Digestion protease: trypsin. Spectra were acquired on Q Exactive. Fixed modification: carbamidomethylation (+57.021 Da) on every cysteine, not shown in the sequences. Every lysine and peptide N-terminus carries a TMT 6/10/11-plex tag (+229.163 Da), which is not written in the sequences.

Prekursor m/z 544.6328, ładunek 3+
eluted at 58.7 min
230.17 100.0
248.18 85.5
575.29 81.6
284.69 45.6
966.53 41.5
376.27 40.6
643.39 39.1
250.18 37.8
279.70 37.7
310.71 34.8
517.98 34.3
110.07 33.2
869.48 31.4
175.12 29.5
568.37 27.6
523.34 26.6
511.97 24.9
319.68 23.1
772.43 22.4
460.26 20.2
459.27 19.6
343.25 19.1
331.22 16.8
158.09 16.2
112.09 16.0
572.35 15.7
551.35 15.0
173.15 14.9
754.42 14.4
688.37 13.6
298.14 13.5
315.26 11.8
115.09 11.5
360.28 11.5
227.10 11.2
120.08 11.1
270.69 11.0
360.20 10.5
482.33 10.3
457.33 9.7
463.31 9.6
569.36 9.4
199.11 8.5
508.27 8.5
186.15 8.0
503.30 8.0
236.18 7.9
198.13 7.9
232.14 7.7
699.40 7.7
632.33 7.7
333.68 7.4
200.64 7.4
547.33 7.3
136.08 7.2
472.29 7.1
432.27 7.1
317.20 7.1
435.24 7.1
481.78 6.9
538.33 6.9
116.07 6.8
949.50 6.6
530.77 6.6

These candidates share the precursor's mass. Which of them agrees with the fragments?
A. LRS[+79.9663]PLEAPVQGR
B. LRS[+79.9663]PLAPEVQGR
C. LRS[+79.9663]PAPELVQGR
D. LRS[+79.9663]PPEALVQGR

(D)

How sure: 0.99
Assignments: y1 175.12; y2 232.14; y3 360.20; y4 459.27; y5 572.35; y6 643.39; y7 772.43; y8 869.48; y8++ 435.24; y9 966.53; b1 343.25; b2++ 250.18; b3++ 333.68; b7++ 530.77; y1-NH3 158.09; y7-H2O 754.42; y9-NH3 949.50; b2-NH3 482.33; b3-H3PO4 568.37; b3-H3PO4++ 284.69; b7-H3PO4++ 481.78; b8-H3PO4++ 538.33; a1 315.26; precursor-H3PO4+++ 511.97; PEA internal 298.14; PPEAL internal 508.27; immonium R-NH3 112.09; cleaved tag 230.17